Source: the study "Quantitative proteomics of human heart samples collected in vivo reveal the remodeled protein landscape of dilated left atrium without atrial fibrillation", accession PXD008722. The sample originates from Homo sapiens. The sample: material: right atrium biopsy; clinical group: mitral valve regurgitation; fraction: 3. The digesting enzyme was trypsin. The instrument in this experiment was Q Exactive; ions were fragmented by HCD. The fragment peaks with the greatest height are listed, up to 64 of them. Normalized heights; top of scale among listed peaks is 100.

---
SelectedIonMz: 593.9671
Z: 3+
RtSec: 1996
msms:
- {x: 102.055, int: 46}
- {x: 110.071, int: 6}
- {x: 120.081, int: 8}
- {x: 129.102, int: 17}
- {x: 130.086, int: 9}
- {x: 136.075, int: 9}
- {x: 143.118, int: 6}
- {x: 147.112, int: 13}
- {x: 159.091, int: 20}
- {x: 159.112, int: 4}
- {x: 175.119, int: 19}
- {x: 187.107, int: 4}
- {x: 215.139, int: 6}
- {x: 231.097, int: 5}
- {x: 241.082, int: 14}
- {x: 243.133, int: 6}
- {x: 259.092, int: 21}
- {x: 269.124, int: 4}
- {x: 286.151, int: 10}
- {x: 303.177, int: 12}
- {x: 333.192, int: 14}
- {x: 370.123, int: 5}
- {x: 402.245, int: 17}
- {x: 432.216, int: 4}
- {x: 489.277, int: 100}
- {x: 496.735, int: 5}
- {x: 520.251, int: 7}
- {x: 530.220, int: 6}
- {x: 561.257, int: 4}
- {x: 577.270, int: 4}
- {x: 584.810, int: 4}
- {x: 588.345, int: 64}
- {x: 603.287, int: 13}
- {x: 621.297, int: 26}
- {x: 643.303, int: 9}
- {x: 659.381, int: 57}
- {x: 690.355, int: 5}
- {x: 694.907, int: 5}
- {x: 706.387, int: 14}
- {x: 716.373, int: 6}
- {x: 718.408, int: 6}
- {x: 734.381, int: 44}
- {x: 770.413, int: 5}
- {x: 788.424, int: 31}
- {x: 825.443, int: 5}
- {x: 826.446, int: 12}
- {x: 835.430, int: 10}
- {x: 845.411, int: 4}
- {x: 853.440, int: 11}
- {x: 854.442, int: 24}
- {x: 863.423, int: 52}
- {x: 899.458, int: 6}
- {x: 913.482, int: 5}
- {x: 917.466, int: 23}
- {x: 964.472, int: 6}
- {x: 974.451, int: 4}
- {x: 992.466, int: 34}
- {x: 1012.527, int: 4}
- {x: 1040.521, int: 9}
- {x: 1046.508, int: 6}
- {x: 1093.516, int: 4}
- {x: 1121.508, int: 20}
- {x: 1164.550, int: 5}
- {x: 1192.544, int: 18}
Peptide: ERAYTLEEEAVSVQR
Confidence: 99%
Modified residues: none
Elemental formula: C75H122N22O28
Monoisotopic mass: 1778.8799 Da
Mass error: -0.2 ppm
Matched intensity: 78%
Backbone bonds with an ion: 12 of 14
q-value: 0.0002
Taxon: Homo sapiens
Order not fixed by the main ion series: E1-R2, A3-Y4
Peak annotations: 102.055 [a(1)] | 136.075 [immonium Y] | 159.112 [int. VS-CO] | 175.119 [y(1)] | 187.107 [int. VS] | 215.139 [int. TL] | 231.097 [int. EE-CO] | 241.082 [int. EE-H2O] | 243.133 [int. LE] | 259.092 [int. EE] | 269.124 [b(2)-NH3] | 286.151 [b(2)] | 303.177 [y(2)] | 402.245 [y(3)] | 432.216 [b(7) 2+] | 489.277 [y(4)] | 496.735 [b(8) 2+] | 520.251 [b(4)] | 561.257 [b(9) 2+] | 588.345 [y(5)] | 603.287 [b(5)-H2O] | 621.297 [b(5)] | 659.381 [y(6)] | 706.387 [a(6)] | 716.373 [b(6)-H2O] | 734.381 [b(6)] | 770.413 [y(7)-H2O] | 788.424 [y(7)] | 835.430 [a(7)] | 845.411 [b(7)-H2O] | 863.423 [b(7)] | 899.458 [y(8)-H2O] | 917.466 [y(8)] | 964.472 [a(8)] | 974.451 [b(8)-H2O] | 992.466 [b(8)] | 1046.508 [y(9)] | 1093.516 [a(9)] | 1121.508 [b(9)] | 1164.550 [a(10)] | 1192.544 [b(10)]